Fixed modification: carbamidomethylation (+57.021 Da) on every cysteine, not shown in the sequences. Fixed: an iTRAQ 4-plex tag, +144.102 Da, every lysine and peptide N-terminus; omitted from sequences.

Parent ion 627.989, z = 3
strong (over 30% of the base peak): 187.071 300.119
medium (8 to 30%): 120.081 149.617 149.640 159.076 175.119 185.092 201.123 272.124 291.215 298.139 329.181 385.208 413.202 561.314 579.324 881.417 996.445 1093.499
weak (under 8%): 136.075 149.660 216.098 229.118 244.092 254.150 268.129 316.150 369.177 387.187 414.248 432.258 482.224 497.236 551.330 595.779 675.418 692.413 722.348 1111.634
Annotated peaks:
175.12	y1 +R
881.42	y7
996.45	y8 +D
1093.50	y9 +P
595.78	y10++ +P
432.26	b3 +SIS
579.32	b4 +F
692.41	b5 +I
414.25	b3-H2O
561.31	b4-H2O
551.33	a4
120.08	F immonium
Proposed sequence: SISFIPPDGEFELMR, 99%
Monoisotopic mass: 1880.9464 Da; Backbone bonds with an ion: 7 of 14; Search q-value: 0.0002; Taxon: Mus musculus; Order not shown by the fragments: S1-S3, G9-M14

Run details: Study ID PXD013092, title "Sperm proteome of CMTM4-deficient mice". Organism: Mus musculus. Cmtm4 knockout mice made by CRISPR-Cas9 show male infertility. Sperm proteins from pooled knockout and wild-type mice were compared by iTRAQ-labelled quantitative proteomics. Experimental condition: material: sperm; itraq mix: Cmtm4 knockout and wild type. Proteolysis: trypsin. MS/MS acquired on Q Exactive.